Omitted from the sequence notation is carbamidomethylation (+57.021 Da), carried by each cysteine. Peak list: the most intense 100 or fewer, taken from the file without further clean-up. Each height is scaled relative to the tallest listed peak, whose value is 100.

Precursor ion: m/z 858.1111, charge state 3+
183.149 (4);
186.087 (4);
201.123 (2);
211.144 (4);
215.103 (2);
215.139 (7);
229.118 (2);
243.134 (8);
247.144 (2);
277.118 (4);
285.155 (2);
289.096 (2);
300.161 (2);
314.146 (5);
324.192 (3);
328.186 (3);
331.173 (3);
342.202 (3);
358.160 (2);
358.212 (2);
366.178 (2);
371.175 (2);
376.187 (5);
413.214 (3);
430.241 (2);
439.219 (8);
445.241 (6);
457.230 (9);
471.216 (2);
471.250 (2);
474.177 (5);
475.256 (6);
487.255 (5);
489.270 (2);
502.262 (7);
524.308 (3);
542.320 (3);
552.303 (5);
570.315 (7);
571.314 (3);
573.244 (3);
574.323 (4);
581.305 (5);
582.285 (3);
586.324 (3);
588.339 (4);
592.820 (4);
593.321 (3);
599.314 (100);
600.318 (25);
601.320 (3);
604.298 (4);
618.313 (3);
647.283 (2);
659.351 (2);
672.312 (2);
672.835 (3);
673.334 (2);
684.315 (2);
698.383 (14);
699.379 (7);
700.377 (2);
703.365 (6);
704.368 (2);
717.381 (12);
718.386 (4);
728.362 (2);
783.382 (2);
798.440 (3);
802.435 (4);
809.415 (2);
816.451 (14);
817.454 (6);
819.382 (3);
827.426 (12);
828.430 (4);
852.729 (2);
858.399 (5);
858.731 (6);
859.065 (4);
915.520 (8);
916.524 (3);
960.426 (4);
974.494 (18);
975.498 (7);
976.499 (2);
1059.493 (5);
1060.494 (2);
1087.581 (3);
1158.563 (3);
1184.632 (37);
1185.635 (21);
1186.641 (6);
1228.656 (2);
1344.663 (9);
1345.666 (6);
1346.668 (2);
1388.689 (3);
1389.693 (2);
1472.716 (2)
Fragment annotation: 445.241 y4+ | 502.262 y5+ | 599.314 y6+ | 300.161 y6++ | 698.383 y7+ | 827.426 y8+ | 974.494 y9+ | 1087.581 y10+ | 1184.632 y11+ | 592.820 y11++ | 1344.663 y12+ | 672.835 y12++ | 1472.716 y13+ | 243.134 b2+ | 342.202 b3+ | 457.230 b4+ | 570.315 b5+ | 717.381 b6+ | 816.451 b7+ | 915.520 b8+ | 1228.656 b11+ | 1388.689 b12+ | 581.305 y6-H2O+ | 582.285 y6-NH3+ | 809.415 y8-H2O+ | 324.192 b3-H2O+ | 439.219 b4-H2O+ | 552.303 b5-H2O+ | 798.440 b7-H2O+ | 215.139 a2+ | 542.320 a5+ | 183.149 int PL-CO | 186.087 int GQ | 201.123 int DI-CO | 211.144 int PL | 215.103 int VD | 229.118 int DI | 247.144 int FV | 277.118 int FE | 285.155 int VGQ | 289.096 int QC | 314.146 int GQQ | 328.186 int LVD | 358.212 int PLF | 366.178 int PGPN | 371.175 int CPL | 376.187 int DIF | 413.214 int VGQQ | 474.177 int GQQC | 475.256 int VDIF | 487.255 int PLFE | 489.270 int LFEV | 586.324 int PLFEV | 571.314 b5+ iso1 | 593.321 y11++ iso1 | 600.318 y6+ iso1 | 601.320 y6+ iso2 | 673.334 y12++ iso1 | 718.386 b6+ iso1 | 817.454 b7+ iso1 | 828.430 y8+ iso1 | 916.524 b8+ iso1 | 975.498 y9+ iso1 | 976.499 y9+ iso2 | 1185.635 y11+ iso1 | 1186.641 y11+ iso2 | 1345.666 y12+ iso1 | 1346.668 y12+ iso2 | 1389.693 b12+ iso1
Possible sequences:
- ELVDIFVVGQQCPLFEVPGPNSK (99%)
Modifications: only the fixed ones; Formula: C117H182N28O35S; Error: +2.8 ppm; Intensity explained: 83%; From protein: Transcription initiation factor TFIID subunit 1 (TAF1, P21675); Residues: 796-818; Species: Homo sapiens; Measured neutral mass: 2571.311 Da; Stretches of unproven order: E1-L2, G9-Q10, P20-K23

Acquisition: Derived from Homo sapiens. Enzyme used for proteolysis: trypsin. Fragmentation used: HCD.